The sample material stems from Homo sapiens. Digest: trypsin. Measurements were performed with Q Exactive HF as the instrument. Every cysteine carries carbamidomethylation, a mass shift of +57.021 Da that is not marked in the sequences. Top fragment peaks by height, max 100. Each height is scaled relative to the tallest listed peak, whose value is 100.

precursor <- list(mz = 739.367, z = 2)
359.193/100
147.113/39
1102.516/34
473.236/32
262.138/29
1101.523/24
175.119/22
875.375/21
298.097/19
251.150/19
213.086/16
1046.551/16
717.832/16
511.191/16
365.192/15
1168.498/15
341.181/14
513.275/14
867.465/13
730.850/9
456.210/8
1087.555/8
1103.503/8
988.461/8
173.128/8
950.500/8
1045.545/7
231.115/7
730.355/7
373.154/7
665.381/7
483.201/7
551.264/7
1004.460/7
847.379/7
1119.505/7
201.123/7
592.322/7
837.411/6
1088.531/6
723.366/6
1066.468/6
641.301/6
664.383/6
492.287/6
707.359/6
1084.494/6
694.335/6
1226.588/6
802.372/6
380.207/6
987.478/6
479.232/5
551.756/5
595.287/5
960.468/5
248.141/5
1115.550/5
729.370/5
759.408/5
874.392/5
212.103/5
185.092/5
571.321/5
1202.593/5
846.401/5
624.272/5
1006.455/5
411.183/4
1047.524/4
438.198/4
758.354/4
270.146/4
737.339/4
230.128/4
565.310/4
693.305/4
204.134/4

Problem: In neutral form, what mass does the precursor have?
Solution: M = (m/z − 1.00728) × 2 = 1476.719 Da.

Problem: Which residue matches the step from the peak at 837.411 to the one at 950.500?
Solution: Observed 113.089, residue mass 113.084, matched to leucine or isoleucine (L/I).

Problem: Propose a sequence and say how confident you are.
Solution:
* QFDHLNHLNPDK (almost certain, 99%)

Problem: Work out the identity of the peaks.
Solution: 147.113 y1, 262.138 y2, 359.193 y3, 473.236 y4, 723.366 y6, 837.411 y7, 950.500 y8, 1087.555 y9, 1202.593 y10, 641.301 b5, 1119.505 b9, 341.181 y3-H2O, 456.210 y4-NH3, 373.154 b3-H2O, 511.191 b4-NH3, 624.272 b5-NH3, 737.339 b6-H2O, 874.392 b7-H2O, 875.375 b7-NH3, 438.198 b7-NH3²⁺, 987.478 b8-H2O, 988.461 b8-NH3, 1101.523 b9-H2O, 1102.516 b9-NH3, 551.264 b9-H2O²⁺, 551.756 b9-NH3²⁺, 248.141 a2, 730.355 precursor-H2O²⁺, 730.850 precursor-NH3²⁺, 185.092 int(PD-CO), 212.103 int(NP), 213.086 int(PD), 251.150 int(HL), 365.192 int(HLN), 479.232 int(NHLN)

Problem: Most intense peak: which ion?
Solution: m/z 359.193 is assigned as y3, that is, the last 3 residues (PDK), charge 1+.

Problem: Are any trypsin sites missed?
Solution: Zero.

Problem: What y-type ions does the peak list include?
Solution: y1, y2, y3, y4, y6, y7, y8, y9 and y10.

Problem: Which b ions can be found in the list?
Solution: b5 and b9.